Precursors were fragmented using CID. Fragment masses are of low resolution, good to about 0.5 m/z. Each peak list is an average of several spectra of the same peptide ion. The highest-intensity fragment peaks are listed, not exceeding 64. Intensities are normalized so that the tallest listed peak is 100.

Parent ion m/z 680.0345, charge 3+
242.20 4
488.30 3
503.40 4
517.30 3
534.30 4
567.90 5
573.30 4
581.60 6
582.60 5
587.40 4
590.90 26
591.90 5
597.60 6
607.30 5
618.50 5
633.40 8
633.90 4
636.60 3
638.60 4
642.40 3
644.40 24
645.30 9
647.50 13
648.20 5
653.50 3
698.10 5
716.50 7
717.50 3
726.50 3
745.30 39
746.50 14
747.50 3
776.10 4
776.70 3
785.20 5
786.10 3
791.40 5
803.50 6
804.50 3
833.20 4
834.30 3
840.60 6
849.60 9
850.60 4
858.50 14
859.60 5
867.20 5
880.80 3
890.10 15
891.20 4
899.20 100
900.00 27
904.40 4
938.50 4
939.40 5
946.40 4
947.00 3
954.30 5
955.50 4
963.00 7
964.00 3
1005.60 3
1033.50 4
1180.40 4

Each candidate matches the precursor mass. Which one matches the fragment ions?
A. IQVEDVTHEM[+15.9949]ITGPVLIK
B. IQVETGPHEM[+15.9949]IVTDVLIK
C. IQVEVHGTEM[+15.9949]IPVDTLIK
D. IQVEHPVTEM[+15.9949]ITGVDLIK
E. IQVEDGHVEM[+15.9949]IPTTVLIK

Option D, IQVEHPVTEM[+15.9949]ITGVDLIK. Series b and y, matched ions: 9 for A, 10 for B, 10 for C, 29 for D and 11 for E.

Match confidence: firm
Peaks accounted for: y4 at 488.30; y9++ at 503.40; b9++ at 517.30; y10++ at 567.90; y5 at 587.40; b10++ at 590.90; b5 at 607.30; y11++ at 618.50; y6 at 644.40; y6 13C at 645.30; b11++ at 647.50; y13++ at 716.50; b13++ at 726.50; y7 at 745.30; b7 at 803.50; b7 13C at 804.50; y15++ at 849.60; y8 at 858.50; y8 13C at 859.60; b16++ or y16-H2O++ at 890.10; y16++ at 899.20; b8 at 904.40; y17++ at 963.00; y9 at 1005.60; b9 at 1033.50